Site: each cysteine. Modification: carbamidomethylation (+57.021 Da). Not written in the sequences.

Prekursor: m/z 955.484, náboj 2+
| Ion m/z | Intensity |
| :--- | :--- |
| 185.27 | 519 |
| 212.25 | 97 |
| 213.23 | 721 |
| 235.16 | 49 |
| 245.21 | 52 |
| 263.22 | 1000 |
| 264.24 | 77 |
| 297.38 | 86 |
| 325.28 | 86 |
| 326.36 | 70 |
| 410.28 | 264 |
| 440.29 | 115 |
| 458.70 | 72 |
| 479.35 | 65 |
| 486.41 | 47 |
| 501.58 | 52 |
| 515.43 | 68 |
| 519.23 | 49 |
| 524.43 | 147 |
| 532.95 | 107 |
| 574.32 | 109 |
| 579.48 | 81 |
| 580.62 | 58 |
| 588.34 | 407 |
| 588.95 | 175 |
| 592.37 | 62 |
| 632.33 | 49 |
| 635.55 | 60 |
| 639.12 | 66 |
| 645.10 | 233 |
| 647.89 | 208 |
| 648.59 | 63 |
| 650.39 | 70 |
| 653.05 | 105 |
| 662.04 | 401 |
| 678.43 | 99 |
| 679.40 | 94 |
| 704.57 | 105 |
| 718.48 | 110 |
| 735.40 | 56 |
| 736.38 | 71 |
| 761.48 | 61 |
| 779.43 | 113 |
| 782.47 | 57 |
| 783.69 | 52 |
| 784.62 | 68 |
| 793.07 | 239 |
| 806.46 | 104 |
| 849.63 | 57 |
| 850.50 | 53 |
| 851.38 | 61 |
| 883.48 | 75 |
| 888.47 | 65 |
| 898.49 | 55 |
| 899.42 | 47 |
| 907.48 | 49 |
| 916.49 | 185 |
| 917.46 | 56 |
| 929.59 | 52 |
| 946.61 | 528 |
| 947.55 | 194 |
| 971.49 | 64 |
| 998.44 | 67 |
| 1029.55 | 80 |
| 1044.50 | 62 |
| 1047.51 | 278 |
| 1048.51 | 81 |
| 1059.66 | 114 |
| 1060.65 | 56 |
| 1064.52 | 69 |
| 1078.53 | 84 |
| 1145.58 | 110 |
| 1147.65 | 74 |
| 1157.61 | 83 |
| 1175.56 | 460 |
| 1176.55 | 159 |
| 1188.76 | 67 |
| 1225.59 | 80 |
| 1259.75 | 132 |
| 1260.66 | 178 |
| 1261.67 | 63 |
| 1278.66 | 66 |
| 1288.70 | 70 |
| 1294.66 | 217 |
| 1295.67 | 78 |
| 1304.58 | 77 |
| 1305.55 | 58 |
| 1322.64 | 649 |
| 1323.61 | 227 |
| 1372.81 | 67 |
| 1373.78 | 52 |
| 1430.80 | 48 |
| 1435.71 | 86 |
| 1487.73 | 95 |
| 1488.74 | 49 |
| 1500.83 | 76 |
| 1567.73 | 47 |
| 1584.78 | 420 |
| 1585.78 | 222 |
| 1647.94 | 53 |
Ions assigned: 263.22 [y2 +PF] | 410.28 [y3 +F] | 806.46 [y6 +HMQ] | 907.48 [y7 +T] | 1044.50 [y8 +H] | 1145.58 [y9 +T] | 1260.66 [y10 +D] | 1430.80 [y12 +GI] | 1487.73 [y13 +G] | 1584.78 [y14 +P] | 793.07 [y14++] | 213.23 [b2 +LV] | 326.36 [b3 +L] | 650.39 [b7] | 1372.81 [b13] | 1500.83 [b14 +Q] | 1647.94 [b15 +F] | 245.21 [y2-H2O] | 1567.73 [y14-NH3] | 185.27 [a2] | 946.61 [precursor-H2O++] | 1261.67 [y10 isotope] | 1488.74 [y13 isotope] | 1585.78 [y14 isotope]
Candidates, best first:
#1 LVLPGGIDTHTHMQFPF 0.99
Formula: C89H132N22O23S; Monoisotopic mass: 1908.9556 Da; Backbone bonds with an ion: 12 of 16; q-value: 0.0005; Protein's organism: Homo sapiens; Precursor neutral mass: 1908.953 Da; Cleavage: one end was not made by the enzyme; Residues whose order the peaks leave open: L1-V2, G6-I7, H12-M13, P16-F17

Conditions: This one is from Homo sapiens. The proteins underwent trypsin digestion. Note that the data were acquired on Orbitrap Fusion with HCD fragmentation. Fragment m/z values are accurate only to about 0.5.